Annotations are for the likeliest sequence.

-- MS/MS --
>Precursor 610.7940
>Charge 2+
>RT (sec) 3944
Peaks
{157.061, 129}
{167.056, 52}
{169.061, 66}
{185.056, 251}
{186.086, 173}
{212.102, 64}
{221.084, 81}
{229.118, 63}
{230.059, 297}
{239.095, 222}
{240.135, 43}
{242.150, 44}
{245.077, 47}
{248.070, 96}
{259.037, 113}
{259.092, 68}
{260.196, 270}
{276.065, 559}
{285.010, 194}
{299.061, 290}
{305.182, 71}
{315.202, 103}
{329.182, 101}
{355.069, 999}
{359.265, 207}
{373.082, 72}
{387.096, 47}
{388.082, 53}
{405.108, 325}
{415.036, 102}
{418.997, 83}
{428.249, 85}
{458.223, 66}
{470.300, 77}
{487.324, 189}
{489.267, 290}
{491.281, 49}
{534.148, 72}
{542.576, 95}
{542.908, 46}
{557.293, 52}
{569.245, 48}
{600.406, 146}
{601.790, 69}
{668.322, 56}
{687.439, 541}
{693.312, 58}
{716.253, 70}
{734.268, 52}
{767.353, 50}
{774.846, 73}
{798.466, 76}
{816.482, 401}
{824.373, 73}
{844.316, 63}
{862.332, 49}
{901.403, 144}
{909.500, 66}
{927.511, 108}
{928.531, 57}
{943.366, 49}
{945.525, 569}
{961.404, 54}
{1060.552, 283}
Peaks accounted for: y2 at 260.196; y3 at 359.265; y4 at 487.324; y5 at 600.406; y6 at 687.439; y7 at 816.482; y8 at 945.525; y9 at 1060.552; b2 at 276.065; b3 at 405.108; b4 at 534.148; b6 at 734.268; b7 at 862.332; y4-NH3 at 470.300; y7-H2O at 798.466; y8-H2O at 927.511; b3-H2O at 387.096; b6-H2O at 716.253; b7-H2O at 844.316; a2 at 248.070; prec-H2O²⁺ at 601.790; internal-LQ at 242.150; internal-DE at 245.077; internal-EE at 259.092; internal-SLQ at 329.182; internal-SLQV at 428.249; internal-ESLQ at 458.223
Peptide candidates:
1. C[Carbamidomethyl]DEESLQVIK (prob. 99%)
Mods: carbamidomethylation on C1 | Elemental formula: C50H85N13O20S | Theoretical neutral mass: 1219.5755 Da | Precursor mass error: -1.6 ppm | Share of listed intensity explained: 49% | Bonds covered: 8 of 9 | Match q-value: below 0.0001 | Source protein: Gamma-glutamyl phosphate reductase (proA, O67166) | Residues: 288-297 | Neutral mass: 1219.573 Da

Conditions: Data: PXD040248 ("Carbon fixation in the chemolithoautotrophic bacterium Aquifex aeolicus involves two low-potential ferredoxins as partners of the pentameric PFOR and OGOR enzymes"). The sample was sourced from Aquifex aeolicus. Recorded for this sample: strain: VF5; material: cells; medium: SME mineral medium with H2/CO2 and thiosulfate; time: late exponential phase; extract: soluble fraction. Proteolysis: trypsin. Which instrument and fragmentation? Q Exactive and HCD.